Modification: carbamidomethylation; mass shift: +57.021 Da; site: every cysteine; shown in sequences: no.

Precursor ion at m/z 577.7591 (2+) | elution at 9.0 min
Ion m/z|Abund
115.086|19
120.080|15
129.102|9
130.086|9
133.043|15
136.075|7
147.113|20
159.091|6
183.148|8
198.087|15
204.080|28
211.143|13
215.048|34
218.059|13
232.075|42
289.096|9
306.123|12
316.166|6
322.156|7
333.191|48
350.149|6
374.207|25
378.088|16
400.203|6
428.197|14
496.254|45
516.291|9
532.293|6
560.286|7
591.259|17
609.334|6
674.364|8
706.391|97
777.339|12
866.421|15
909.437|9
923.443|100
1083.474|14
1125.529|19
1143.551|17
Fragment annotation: y1+ 147.113, y2+ 333.191, y3+ 496.254, y4+ 609.334, y5+ 706.391, y6+ 866.421, y7+ 923.443, y8+ 1083.474, b2+ 232.075, b3+ 289.096, y1-H2O+ 129.102, y1-NH3+ 130.086, y2-NH3+ 316.166, a2+ 204.080, int(PL-CO) 183.148, int(PL) 211.143, int(CG) 218.059, int(YW-CO) 322.156, int(YW) 350.149, int(PLY) 374.207, int(CGC) 378.088, int(GCPL) 428.197, int(PLYW) 560.286, immonium C(cam) 133.043, immonium Y 136.075, immonium W 159.091
Proposed peptides:
1) ACGCPLYWK (very strong, 99%)
Formula: C52H75N13O13S2 | Precursor error: -1.1 ppm | Share of listed intensity explained: 75% | Neutral mass: 1153.504 Da

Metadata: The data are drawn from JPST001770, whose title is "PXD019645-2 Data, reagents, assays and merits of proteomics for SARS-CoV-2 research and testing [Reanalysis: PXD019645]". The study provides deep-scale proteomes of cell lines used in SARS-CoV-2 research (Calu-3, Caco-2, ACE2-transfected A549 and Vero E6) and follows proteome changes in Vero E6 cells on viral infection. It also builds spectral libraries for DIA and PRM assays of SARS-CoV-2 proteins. Enzyme: trypsin. Instrument: Orbitrap Fusion Lumos.